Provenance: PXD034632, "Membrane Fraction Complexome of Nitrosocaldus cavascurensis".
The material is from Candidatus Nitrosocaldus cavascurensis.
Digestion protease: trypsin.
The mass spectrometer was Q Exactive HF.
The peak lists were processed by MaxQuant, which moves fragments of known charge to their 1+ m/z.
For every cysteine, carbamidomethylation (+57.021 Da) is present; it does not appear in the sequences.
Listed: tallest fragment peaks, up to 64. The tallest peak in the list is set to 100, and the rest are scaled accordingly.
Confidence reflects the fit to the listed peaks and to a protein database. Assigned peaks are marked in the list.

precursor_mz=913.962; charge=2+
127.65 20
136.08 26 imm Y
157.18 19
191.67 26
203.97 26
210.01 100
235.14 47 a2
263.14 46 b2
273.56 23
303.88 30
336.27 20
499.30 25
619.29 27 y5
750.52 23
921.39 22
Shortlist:
1. YVISANSGGLFVIDDEK (tentative)
Measured neutral mass: 1825.909 Da